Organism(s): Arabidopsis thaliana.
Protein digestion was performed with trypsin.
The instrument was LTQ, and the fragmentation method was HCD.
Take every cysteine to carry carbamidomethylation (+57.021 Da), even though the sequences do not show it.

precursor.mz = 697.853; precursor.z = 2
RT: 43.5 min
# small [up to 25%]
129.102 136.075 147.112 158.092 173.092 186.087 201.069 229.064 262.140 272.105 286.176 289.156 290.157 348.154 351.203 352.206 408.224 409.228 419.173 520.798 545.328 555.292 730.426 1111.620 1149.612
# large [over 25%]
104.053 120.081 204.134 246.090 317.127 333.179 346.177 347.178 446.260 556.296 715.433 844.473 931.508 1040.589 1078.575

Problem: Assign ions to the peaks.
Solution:
- immonium M, 104.053
- immonium F, 120.081
- y1-H2O, 129.102
- y1, 147.112
- int(NA-CO), 158.092
- int(NA), 186.087
- b2-NH3, 229.064
- b2, 246.090
- y2, 262.140
- b3, 317.127
- y3, 333.179
- y4, 446.260
- y5, 545.328
- y7, 715.433
- y8, 844.473
- y9, 931.508
- y10, 1078.575
- y11, 1149.612

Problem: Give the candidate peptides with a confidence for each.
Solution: MNAFSEGLVLADK
Confidence in the match: almost certain

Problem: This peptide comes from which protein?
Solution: Glyoxylate/succinic semialdehyde reductase 1 (GLYR1, Q9LSV0), residues 181 to 193 (shared; other genes: 2).

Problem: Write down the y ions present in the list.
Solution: y1, y2, y3, y4, y5, y7, y8, y9, y10 and y11.

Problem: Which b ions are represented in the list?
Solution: b2 and b3.